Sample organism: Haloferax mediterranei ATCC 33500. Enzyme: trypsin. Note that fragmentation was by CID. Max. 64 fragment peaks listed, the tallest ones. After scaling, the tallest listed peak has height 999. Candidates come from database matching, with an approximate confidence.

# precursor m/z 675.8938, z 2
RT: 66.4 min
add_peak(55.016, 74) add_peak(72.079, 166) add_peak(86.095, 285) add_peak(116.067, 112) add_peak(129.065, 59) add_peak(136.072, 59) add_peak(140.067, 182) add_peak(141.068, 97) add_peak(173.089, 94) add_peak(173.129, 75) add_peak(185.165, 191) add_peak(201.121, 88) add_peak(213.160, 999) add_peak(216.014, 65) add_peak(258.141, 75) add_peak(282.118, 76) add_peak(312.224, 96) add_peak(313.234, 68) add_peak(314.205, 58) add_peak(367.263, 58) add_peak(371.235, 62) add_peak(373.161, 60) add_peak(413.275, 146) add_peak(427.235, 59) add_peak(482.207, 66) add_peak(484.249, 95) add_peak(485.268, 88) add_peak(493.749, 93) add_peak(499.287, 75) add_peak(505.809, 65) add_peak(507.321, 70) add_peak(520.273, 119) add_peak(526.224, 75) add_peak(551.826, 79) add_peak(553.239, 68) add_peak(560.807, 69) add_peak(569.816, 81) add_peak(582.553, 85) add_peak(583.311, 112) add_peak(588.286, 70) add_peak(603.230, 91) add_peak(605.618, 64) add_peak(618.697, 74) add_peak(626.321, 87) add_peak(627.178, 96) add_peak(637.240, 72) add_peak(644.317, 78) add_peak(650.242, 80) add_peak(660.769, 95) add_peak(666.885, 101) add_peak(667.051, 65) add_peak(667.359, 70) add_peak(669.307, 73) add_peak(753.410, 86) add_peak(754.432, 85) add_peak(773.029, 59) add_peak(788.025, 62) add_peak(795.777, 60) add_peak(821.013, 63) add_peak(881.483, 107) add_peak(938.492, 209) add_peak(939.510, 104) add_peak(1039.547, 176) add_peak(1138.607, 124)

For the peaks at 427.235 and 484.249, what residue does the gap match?
The match is glycine (G): gap 57.014, residue mass 57.021.

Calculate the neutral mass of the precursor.
1349.773 Da = 2 × (m/z − 1.00728).

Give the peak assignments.
72.079: V immonium, 86.095: L/I immonium, 129.065: internal GA, 173.129: internal VT-CO, 185.165: a2, 201.121: internal VT, 213.160: b2, 258.141: internal VTG, 282.118: internal GSH, 312.224: b3, 314.205: internal LVT, 413.275: b4, 427.235: y4, 484.249: y5, 520.273: y12^2, 560.807: y13-H2O^2, 569.816: y13^2, 583.311: y6, 666.885: precursor-H2O^2, 753.410: y8, 881.483: y10, 938.492: y11, 1039.547: y12, 1138.607: y13

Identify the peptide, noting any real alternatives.
  VLVTGGAGLVGSHLA | 99%

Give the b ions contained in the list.
b2, b3 and b4.